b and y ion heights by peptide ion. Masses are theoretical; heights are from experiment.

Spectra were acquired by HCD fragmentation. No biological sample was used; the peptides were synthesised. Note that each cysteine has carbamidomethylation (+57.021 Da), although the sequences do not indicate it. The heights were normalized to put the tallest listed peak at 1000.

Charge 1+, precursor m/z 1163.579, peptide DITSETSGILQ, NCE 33
[147.076,450] <y1+>;
[229.118,517] <b2+>;
[260.160,1000] <y2+>;
[330.166,692] <b3+>;
[373.245,55] <y3+>;
[417.198,198] <b4+>;
[430.266,66] <y4+>;
[517.298,77] <y5+>;
[546.241,297] <b5+>;
[618.346,99] <y6+>;
[647.288,461] <b6+>;
[734.320,88] <b7+>;
[791.342,615] <b8+>;
[904.426,242] <b9+>;
[1017.510,33] <b10+>

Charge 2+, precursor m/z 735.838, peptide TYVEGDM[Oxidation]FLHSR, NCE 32
[175.119,90] <y1+>;
[262.151,180] <y2+>;
[265.118,1000] <b2+>;
[364.187,140] <b3+>;
[399.210,310] <y3+>;
[489.727,50] <y8++>;
[512.294,110] <y4+>;
[554.248,110] <y9++>;
[603.782,140] <y10++>;
[659.362,110] <y5+>;
[685.314,40] <y11++>;
[806.398,100] <y6+>;
[921.425,70] <y7+>;
[978.446,300] <y8+>;
[1107.489,380] <y9+>;
[1206.557,220] <y10+>

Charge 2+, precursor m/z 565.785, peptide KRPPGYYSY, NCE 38
[182.081,1000] <y1+>;
[268.669,10] <b5++>;
[269.113,810] <y2+>;
[285.203,300] <b2+>;
[350.200,110] <b6++>;
[431.732,90] <b7++>;
[475.248,70] <b8++>;
[536.330,240] <b5+>;
[699.394,850] <b6+>;
[749.314,40] <y6+>;
[846.367,220] <y7+>;
[862.457,320] <b7+>;
[949.489,110] <b8+>;
[1002.468,90] <y8+>

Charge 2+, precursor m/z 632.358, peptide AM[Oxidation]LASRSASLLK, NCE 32
[147.113,1000] <y1+>;
[219.080,370] <b2+>;
[260.197,600] <y2+>;
[332.164,150] <b3+>;
[373.281,90] <y3+>;
[402.705,40] <b8++>;
[403.201,30] <b4+>;
[431.261,10] <y8++>;
[446.221,170] <b9++>;
[460.313,80] <y4+>;
[466.780,40] <y9++>;
[502.763,50] <b10++>;
[523.322,170] <y10++>;
[531.350,20] <y5+>;
[559.305,40] <b11++>;
[596.840,110] <y11++>;
[618.382,50] <y6+>;
[646.334,20] <b6+>;
[733.366,20] <b7+>;
[774.483,20] <y7+>;
[804.403,70] <b8+>;
[861.515,150] <y8+>;
[891.435,360] <b9+>;
[932.552,250] <y9+>;
[1004.519,780] <b10+>;
[1045.636,280] <y10+>;
[1117.603,440] <b11+>

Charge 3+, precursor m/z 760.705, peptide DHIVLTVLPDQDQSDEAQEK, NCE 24
[147.113,30] <y1+>;
[253.093,30] <b2+>;
[276.155,40] <y2+>;
[366.177,50] <b3+>;
[389.727,20] <b7++>;
[404.214,20] <y3+>;
[446.269,30] <b8++>;
[465.246,60] <b4+>;
[475.251,30] <y4+>;
[578.330,70] <b5+>;
[589.252,30] <y10++>;
[604.294,30] <y5+>;
[679.377,100] <b6+>;
[695.292,1000] <y12++>;
[719.321,40] <y6+>;
[751.834,140] <y13++>;
[778.446,190] <b7+>;
[806.353,100] <y7+>;
[891.530,360] <b8+>;
[934.411,50] <y8+>;
[938.950,10] <b17++>;
[1049.438,80] <y9+>;
[1177.497,30] <y10+>;
[1292.524,40] <y11+>;
[1389.576,200] <y12+>

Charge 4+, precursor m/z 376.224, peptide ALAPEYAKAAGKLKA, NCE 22
[185.128,150] <b2+>;
[256.166,10] <b3+>;
[329.716,20] <y7++>;
[416.243,1000] <y12+++>;
[429.282,20] <y9++>;
[439.922,680] <y13+++>;
[477.617,10] <y14+++>;
[510.814,60] <y10++>;
[575.335,100] <y11++>;
[587.388,10] <y6+>;
[623.861,170] <y12++>;
[659.380,10] <y13++>

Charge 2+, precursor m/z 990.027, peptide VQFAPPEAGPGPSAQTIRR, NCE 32
[175.119,270] <y1+>;
[228.134,330] <b2+>;
[375.203,290] <b3+>;
[446.240,60] <b4+>;
[541.807,70] <y10++>;
[570.318,80] <y11++>;
[605.836,260] <y12++>;
[718.884,80] <y14++>;
[767.410,1000] <y15++>;
[802.929,170] <y16++>;
[876.463,110] <y17++>;
[940.492,80] <y18++>;
[1082.607,90] <y10+>;
[1210.665,50] <y12+>;
[1436.760,80] <y14+>;
[1533.813,180] <y15+>;
[1804.934,90] <b18+>

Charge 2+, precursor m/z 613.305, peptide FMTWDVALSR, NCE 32
[175.119,80] <y1+>;
[262.151,70] <y2+>;
[279.116,320] <b2+>;
[375.235,100] <y3+>;
[380.164,120] <b3+>;
[423.727,20] <y7++>;
[446.272,270] <y4+>;
[474.251,30] <y8++>;
[545.341,380] <y5+>;
[660.367,690] <y6+>;
[846.447,510] <y7+>;
[947.495,1000] <y8+>;
[964.460,10] <b8+>;
[1078.535,100] <y9+>

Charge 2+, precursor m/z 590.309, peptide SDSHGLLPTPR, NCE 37
[175.119,120] <y1+>;
[203.066,70] <b2+>;
[272.172,90] <y2+>;
[373.219,20] <y3+>;
[427.157,90] <b4+>;
[445.764,270] <y8++>;
[470.272,540] <y4+>;
[484.179,190] <b5+>;
[489.280,110] <y9++>;
[583.356,310] <y5+>;
[597.263,210] <b6+>;
[696.440,250] <y6+>;
[710.347,80] <b7+>;
[753.462,1000] <y7+>;
[890.521,60] <y8+>;
[977.553,40] <y9+>

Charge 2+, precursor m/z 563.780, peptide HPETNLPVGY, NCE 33
[182.081,400] <y1+>;
[235.119,160] <b2+>;
[239.103,410] <y2+>;
[338.171,30] <y3+>;
[346.672,40] <b6++>;
[364.162,30] <b3+>;
[395.198,40] <b7++>;
[435.224,210] <y4+>;
[465.209,20] <b4+>;
[579.252,350] <b5+>;
[692.336,1000] <b6+>;
[789.389,40] <b7+>;
[888.457,170] <b8+>;
[945.479,80] <b9+>

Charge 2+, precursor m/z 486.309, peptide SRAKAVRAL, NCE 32
[132.102,100] <y1+>;
[203.139,110] <y2+>;
[244.140,300] <b2+>;
[315.178,60] <b3+>;
[359.240,90] <y3+>;
[364.742,140] <y7++>;
[385.243,930] <b7++>;
[420.762,250] <b8++>;
[442.793,80] <y8++>;
[458.309,140] <y4+>;
[514.310,120] <b5+>;
[529.346,360] <y5+>;
[613.378,250] <b6+>;
[657.441,350] <y6+>;
[728.478,1000] <y7+>

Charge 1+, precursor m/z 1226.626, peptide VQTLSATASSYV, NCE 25
[228.134,328] <b2+>;
[281.150,90] <y2+>;
[329.182,403] <b3+>;
[368.182,90] <y3+>;
[442.266,313] <b4+>;
[455.214,119] <y4+>;
[526.251,75] <y5+>;
[529.298,328] <b5+>;
[600.335,731] <b6+>;
[627.298,522] <y6+>;
[698.336,299] <y7+>;
[701.383,776] <b7+>;
[772.420,1000] <b8+>;
[785.368,343] <y8+>;
[859.452,552] <b9+>;
[898.452,149] <y9+>;
[946.484,313] <b10+>;
[999.499,194] <y10+>;
[1109.547,328] <b11+>

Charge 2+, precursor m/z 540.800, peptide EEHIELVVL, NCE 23
[132.102,280] <y1+>;
[231.170,370] <y2+>;
[376.185,20] <b6++>;
[396.151,10] <b3+>;
[425.719,110] <b7++>;
[475.253,70] <b8++>;
[509.235,30] <b4+>;
[638.278,40] <b5+>;
[751.362,260] <b6+>;
[850.430,1000] <b7+>;
[949.499,350] <b8+>

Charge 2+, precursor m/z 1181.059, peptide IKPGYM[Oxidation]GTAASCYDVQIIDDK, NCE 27
[262.140,107] <y2+>;
[377.167,107] <y3+>;
[490.251,107] <y4+>;
[603.335,71] <y5+>;
[731.393,71] <y6+>;
[830.462,71] <y7+>;
[1060.469,1000] <y19++>;
[1108.552,71] <y9+>;
[1355.615,71] <y11+>;
[1426.652,36] <y12+>